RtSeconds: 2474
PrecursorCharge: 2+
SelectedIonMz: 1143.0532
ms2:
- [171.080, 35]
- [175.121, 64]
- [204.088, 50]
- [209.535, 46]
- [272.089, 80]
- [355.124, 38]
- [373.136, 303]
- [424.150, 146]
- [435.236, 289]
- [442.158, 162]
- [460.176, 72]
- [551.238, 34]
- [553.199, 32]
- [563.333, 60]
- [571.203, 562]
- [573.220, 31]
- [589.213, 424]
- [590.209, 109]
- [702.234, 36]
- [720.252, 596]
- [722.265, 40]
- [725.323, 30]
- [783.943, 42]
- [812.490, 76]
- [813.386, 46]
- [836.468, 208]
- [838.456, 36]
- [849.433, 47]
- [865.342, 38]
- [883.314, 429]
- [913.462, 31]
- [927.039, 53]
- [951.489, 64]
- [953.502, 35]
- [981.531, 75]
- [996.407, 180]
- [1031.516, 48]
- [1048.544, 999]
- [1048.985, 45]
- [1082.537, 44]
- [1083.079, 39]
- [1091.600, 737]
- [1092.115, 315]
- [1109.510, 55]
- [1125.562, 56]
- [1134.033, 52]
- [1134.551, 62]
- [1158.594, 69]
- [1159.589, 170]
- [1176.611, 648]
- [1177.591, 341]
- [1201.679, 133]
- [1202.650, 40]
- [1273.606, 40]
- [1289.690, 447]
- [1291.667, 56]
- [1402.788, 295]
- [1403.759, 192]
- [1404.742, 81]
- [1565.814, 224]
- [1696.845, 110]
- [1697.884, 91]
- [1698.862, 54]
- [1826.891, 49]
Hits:
1) (fo)-GGETSEMYLIQPDSSVKPYR (90%)
Chemical formula: C99H153N25O35S
Monoisotopic mass: 2284.0682 Da
Precursor error: +10.4 ppm
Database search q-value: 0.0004
Source protein: Fibrinogen beta chain (FGB, P02675)
Residues: 248-267
Ions assigned:
mz,ion
175.121,y1
272.089,b3
355.124,b4-H2O
373.136,b4
435.236,y3
442.158,b5-H2O
460.176,b5
563.333,y4
571.203,b6-H2O
589.213,b6
702.234,b7-H2O
720.252,b7
836.468,y7
883.314,b8
913.462,y15++
951.489,y8
996.407,b9
1031.516,y9-NH3
1048.544,y9
1134.033,prec-H2O++
1158.594,y10-H2O
1159.589,y10-NH3
1176.611,y10
1289.690,y11
1402.788,y12
1565.814,y13

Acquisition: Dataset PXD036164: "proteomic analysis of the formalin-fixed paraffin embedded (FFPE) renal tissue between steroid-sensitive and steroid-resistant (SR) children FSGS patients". Sampled organism(s): Homo sapiens. Sample conditions: material: kidney biopsy, formalin-fixed paraffin-embedded; clinical group: focal segmental glomerulosclerosis (children). The proteins had been digested by trypsin. MS/MS on Q Exactive HF, fragmentation by HCD.